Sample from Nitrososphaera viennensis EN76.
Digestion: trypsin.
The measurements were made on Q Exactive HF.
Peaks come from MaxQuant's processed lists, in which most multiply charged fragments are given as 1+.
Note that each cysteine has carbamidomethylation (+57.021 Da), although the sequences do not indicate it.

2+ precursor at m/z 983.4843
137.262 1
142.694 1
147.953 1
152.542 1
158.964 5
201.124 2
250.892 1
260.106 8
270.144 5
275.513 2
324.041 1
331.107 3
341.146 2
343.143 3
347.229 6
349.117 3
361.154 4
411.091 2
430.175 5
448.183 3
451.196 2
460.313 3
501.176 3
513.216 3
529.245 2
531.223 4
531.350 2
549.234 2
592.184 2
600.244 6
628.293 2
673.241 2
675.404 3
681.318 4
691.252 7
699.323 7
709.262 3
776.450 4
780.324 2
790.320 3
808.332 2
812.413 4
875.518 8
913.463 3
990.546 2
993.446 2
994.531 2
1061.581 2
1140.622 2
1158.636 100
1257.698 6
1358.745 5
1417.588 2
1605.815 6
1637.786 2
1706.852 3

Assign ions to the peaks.
347.229: y3, 460.313: y4, 531.350: y5, 675.404: y7, 776.450: y8, 875.518: y9, 990.546: y10, 1061.581: y11, 1158.636: y12, 1257.698: y13, 1358.745: y14, 1605.815: y16, 1706.852: y17, 260.106: b2, 361.154: b3, 448.183: b4, 709.262: b6, 808.332: b7, 1140.622: y12-18, 343.143: b3-18, 430.175: b4-18, 691.252: b6-18, 790.320: b7-18, 201.124: TV internal, 331.107: CTS-18 internal, 349.117: CTS internal

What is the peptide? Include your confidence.
VCTSCTVPADVTGSAITVK
Assignment confidence: almost certain

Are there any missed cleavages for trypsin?
No missed cleavages.

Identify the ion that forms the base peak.
m/z 1158.636: y12, the last 12 residues (PADVTGSAITVK), charge 1+.

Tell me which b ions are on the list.
b2, b3, b4, b6 and b7.